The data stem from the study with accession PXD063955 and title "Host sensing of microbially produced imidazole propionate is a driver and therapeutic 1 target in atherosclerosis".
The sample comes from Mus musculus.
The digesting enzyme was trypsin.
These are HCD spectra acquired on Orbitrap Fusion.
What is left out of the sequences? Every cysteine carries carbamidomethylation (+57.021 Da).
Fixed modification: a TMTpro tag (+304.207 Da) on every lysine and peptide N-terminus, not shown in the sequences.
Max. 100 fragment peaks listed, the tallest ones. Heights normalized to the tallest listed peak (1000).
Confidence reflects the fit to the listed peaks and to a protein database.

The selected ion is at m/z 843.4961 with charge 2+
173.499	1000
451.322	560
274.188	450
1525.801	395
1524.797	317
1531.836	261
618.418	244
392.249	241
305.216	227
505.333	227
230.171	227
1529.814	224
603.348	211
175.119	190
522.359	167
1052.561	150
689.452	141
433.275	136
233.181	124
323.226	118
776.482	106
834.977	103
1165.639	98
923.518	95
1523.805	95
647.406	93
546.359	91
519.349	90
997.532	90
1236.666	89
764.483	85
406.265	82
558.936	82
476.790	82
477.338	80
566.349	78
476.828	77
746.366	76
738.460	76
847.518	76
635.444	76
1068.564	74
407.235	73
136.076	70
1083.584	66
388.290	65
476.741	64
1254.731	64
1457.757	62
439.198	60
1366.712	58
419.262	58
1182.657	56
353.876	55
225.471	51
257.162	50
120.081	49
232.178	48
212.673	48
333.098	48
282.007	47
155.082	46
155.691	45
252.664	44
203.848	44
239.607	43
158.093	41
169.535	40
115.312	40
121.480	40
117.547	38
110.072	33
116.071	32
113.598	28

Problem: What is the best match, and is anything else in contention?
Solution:
1. SILASASWDK [0.90]

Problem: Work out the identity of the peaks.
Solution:
451.322 y1
566.349 y2
997.532 y6
1068.564 y7
392.249 b1
505.333 b2
618.418 b3
689.452 b4
776.482 b5
847.518 b6
477.338 a2
834.977 p-NH3++
305.216 intact tag

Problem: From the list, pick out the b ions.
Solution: b1, b2, b3, b4, b5 and b6.

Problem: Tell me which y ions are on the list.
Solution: y1, y2, y6 and y7.

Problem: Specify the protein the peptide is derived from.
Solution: Periodic tryptophan protein 2 homolog (Pwp2, Q8BU03), residues 514 to 523.